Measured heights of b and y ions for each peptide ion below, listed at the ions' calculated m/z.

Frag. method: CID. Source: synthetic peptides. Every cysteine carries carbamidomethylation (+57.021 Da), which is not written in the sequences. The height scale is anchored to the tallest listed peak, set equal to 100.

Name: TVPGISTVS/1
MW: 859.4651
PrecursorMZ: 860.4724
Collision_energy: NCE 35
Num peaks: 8
355.198 1 b4
468.282 3 b5
555.314 8 b6
563.304 1 y6
656.361 6 b7
660.356 100 y7
755.430 60 b8
759.425 2 y8

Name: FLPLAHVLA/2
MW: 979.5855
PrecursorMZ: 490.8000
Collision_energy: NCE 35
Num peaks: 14
203.139 1 y2
261.160 25 b2
302.207 2 y3
360.724 97 y7^2
389.734 2 b7^2
439.266 2 y4
446.276 31 b8^2
471.297 2 b4
510.303 2 y5
623.388 2 y6
679.393 2 b6
720.440 100 y7
778.461 3 b7
891.545 2 b8

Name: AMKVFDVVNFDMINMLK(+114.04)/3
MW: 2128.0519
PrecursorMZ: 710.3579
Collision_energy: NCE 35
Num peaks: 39
261.156 100 y1
331.180 4 b3
374.240 50 y2
396.210 2 b7^2
430.248 4 b4
432.228 4 y6^2
445.744 7 b8^2
489.741 4 y7^2
502.765 9 b9^2
505.280 24 y3
563.275 12 y8^2
576.299 23 b10^2
577.317 12 b5
619.323 48 y4
620.297 43 y9^2
633.813 9 b11^2
669.831 9 y10^2
692.344 29 b6
699.333 18 b12^2
732.407 22 y5
755.875 14 b13^2
776.879 3 y12^2
791.412 35 b7
812.897 24 b14^2
850.413 3 y13^2
863.448 18 y6
878.417 66 b15^2
890.480 30 b8
899.947 4 y14^2
934.959 85 b16^2
963.994 4 y15^2
978.475 29 y7
1004.523 11 b9
1125.543 10 y8
1151.592 3 b10
1239.586 10 y9
1266.619 2 b11
1397.659 1 b12
1510.743 1 b13

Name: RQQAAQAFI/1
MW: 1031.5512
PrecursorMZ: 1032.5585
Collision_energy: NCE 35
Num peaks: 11
413.226 14 b3
478.266 2 y4
484.263 17 b4
549.303 2 y5
555.300 37 b5
620.340 2 y6
683.358 44 b6
748.399 2 y7
754.395 53 b7
876.457 10 y8
901.464 100 b8

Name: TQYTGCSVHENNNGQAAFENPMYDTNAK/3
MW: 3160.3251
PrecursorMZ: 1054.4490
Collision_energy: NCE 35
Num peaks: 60
332.193 2 y3
393.177 4 b3
421.689 1 y7^2
433.241 11 y4
470.216 2 y8^2
494.225 3 b4
517.722 1 b9^2
527.237 2 y9^2
548.267 18 y5
551.246 1 b5
591.758 3 y10^2
665.293 3 y11^2
696.286 4 b12^2
700.811 7 y12^2
711.277 25 b6
736.330 6 y13^2
753.307 5 b13^2
781.818 5 b14^2
798.309 2 b7
800.359 6 y14^2
828.870 20 y15^2
842.371 12 y7
845.847 27 b15^2
881.366 38 b16^2
885.891 8 y16^2
897.377 7 b8
916.884 43 b17^2
939.424 100 y8
942.913 5 y17^2
990.419 44 b18^2
999.934 5 y18^2
1034.436 10 b9
1111.961 52 b20^2
1132.985 19 y20^2
1160.488 3 b21^2
1163.479 7 b10
1182.510 62 y10
1226.035 96 y22^2
1277.521 7 b11
1306.050 5 y23^2
1307.540 17 b23^2
1329.578 99 y11
1334.561 36 y24^2
1365.053 13 b24^2
1385.085 39 y25^2
1391.564 6 b12
1400.615 57 y12
1415.577 4 b25^2
1466.617 88 y26^2
1471.652 43 y13
1472.599 29 b26^2
1505.607 9 b13
1508.117 10 b27^2
1562.629 4 b14
1599.711 4 y14
1656.732 5 y15
1690.687 4 b15
1761.724 4 b16
1770.775 1 y16
1832.762 3 b17

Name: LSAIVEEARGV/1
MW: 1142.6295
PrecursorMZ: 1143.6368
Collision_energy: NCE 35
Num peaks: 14
385.245 3 b4
402.246 32 y4
484.313 3 b5
531.289 31 y5
613.356 5 b6
660.331 4 y6
742.398 7 b7
759.400 7 y7
813.435 6 b8
872.484 7 y8
943.521 15 y9
969.536 100 b9
1026.558 70 b10
1030.553 5 y10